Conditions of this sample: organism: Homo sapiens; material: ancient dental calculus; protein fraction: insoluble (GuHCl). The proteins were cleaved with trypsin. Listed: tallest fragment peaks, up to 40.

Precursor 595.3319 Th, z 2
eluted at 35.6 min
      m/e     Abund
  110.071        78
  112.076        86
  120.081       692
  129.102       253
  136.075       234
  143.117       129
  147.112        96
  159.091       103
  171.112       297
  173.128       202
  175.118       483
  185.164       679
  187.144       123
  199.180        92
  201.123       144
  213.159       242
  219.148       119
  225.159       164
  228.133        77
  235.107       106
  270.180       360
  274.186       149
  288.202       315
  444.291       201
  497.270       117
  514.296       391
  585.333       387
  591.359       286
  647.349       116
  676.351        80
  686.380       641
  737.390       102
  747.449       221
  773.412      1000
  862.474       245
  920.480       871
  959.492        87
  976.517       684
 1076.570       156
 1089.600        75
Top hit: LGVFSTAPEIR
Probability: 99%
Lower-ranked matches: nothing close
Modifications: none | Elemental formula: C54H88N14O16 | Calculated monoisotopic mass: 1188.6503 Da | Mass error: -0.9 ppm | Intensity explained: 55% | Bond coverage: 9 of 10 | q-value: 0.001 | Neutral mass: 1188.649 Da
Peak identities: 773.41 (b8), 920.48 (y8), 120.08 (F immonium), 686.38 (y6), 175.12 (y1), 514.30 (y4), 585.33 (y5), 270.18 (b3), 288.20 (y2), 171.11 (b2), 1076.57 (y10), 143.12 (a2), 497.27 (y4-NH3), 235.11 (FS internal)